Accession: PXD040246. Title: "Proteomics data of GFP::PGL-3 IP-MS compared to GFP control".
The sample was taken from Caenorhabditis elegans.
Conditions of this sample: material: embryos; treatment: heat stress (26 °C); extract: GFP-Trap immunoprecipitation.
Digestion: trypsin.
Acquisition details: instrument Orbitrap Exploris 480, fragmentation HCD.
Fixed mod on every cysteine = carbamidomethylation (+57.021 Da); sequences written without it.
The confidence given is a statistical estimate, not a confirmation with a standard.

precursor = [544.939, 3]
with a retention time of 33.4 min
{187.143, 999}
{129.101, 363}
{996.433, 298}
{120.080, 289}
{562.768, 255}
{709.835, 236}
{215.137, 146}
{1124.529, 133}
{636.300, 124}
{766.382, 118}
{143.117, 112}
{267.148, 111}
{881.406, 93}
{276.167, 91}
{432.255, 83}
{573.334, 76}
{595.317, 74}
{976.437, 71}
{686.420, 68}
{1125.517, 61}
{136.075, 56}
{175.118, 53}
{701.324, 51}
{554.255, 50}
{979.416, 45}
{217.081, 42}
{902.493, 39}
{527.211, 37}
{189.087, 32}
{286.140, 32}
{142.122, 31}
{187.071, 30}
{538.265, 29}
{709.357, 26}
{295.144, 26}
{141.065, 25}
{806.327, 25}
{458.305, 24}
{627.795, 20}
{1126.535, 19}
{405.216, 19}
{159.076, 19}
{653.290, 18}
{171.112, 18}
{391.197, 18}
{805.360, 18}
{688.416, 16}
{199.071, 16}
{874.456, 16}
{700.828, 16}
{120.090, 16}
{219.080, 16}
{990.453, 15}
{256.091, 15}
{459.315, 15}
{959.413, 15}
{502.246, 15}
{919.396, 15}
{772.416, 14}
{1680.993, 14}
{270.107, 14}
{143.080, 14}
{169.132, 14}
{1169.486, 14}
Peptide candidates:
1) TIFFKDDGNYK[Formyl]TR	moderate, 70%
2) TIFFKDDGNYKT[Formyl]R	very weak, 15%
Positional isomers that this scan does not fully resolve.
Protein match: Green fluorescent protein (GFP, P42212); Position in protein: 97-109; Taxon: Aequorea victoria; Precursor neutral mass: 1631.795 Da
Peak annotations, assuming the first:
{187.143, 999} [a2]
{129.101, 363} [?]
{996.433, 298} [y8]
{120.080, 289} [imm F]
{562.768, 255} [y9++]
{709.835, 236} [y11++]
{215.137, 146} [b2]
{1124.529, 133} [y9]
{636.300, 124} [y10++]
{766.382, 118} [y6]
{143.117, 112} [?]
{267.148, 111} [int FF-CO]
{881.406, 93} [y7]
{276.167, 91} [y2]
{432.255, 83} [y3]
{573.334, 76} [?]
{595.317, 74} [y4]
{976.437, 71} [?]
{686.420, 68} [?]
{1125.517, 61} [?]
{136.075, 56} [imm Y]
{175.118, 53} [y1]
{701.324, 51} [y11-NH3++]
{554.255, 50} [y9-NH3++]
{979.416, 45} [y8-NH3]
{217.081, 42} [?]
{902.493, 39} [?]
{527.211, 37} [?]
{189.087, 32} [?]
{286.140, 32} [?]
{142.122, 31} [?]
{187.071, 30} [?]
{538.265, 29} [int FFKD]
{709.357, 26} [y5]
{295.144, 26} [int FF]
{141.065, 25} [?]
{806.327, 25} [?]
{458.305, 24} [?]
{627.795, 20} [y10-NH3++]
{1126.535, 19} [?]
{405.216, 19} [?]
{159.076, 19} [?]
{653.290, 18} [?]
{171.112, 18} [?]
{391.197, 18} [int FKD]
{805.360, 18} [?]
{688.416, 16} [?]
{199.071, 16} [?]
{874.456, 16} [?]
{700.828, 16} [y11-H2O++]
{120.090, 16} [?]
{219.080, 16} [?]
{990.453, 15} [?]
{256.091, 15} [?]
{459.315, 15} [?]
{959.413, 15} [?]
{502.246, 15} [?]
{919.396, 15} [?]
{772.416, 14} [?]
{1680.993, 14} [?]
{270.107, 14} [?]
{143.080, 14} [?]
{169.132, 14} [?]
{1169.486, 14} [?]